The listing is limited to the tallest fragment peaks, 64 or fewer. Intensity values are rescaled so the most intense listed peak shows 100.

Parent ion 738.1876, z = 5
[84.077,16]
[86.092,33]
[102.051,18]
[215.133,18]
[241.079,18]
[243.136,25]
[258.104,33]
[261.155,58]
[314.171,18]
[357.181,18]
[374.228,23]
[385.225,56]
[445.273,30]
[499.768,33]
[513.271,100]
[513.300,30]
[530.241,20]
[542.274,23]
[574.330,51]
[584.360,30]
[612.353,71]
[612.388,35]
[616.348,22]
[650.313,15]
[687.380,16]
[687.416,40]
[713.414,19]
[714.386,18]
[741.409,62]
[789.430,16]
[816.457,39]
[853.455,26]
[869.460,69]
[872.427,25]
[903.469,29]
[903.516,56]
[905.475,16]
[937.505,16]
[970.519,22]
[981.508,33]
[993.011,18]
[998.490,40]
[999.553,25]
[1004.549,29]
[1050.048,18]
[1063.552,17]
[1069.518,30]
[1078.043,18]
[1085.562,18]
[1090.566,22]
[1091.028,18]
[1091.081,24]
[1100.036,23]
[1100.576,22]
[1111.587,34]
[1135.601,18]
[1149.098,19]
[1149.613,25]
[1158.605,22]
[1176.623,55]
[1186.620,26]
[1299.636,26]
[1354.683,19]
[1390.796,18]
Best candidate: RLDQVEQELNELRETEGGTVLTATTSELEAINK
Posterior probability: 0.90
Modified residues: none | Elemental formula: C154H260N44O60 | Calculated monoisotopic mass: 3685.8646 Da | Backbone bonds with an ion: 17 of 32 | From protein: Structural maintenance of chromosomes protein 3 (SMC3, Q9UQE7) | Location: 839-871 | Precursor neutral mass: 3685.902 Da | Residues the ladder does not order: R1-D3, N10-E11, L12-V20, L21-T22, A23-T24, A30-I31, N32-K33
Assignments:
261.16,y2
445.27,y4
574.33,y5
687.42,y6
816.46,y7
903.47,y8
1004.55,y9
1176.62,y11
385.23,b3
513.27,b4
612.35,b5
741.41,b6
869.46,b7
998.49,b8
1111.59,b9
1354.68,b11
1149.10,b20^2+
1158.61,y11-18
687.38,y13-17^2+
1090.57,b19-18^2+
1091.03,b19-17^2+
584.36,a5
357.18,internal LDQ

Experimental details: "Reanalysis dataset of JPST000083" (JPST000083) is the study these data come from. Species: Homo sapiens. Sample conditions: strain: 414C2 induced pluripotent stem cell line; material: cells. Digested with trypsin. Tandem mass spectra were obtained on TripleTOF 5600.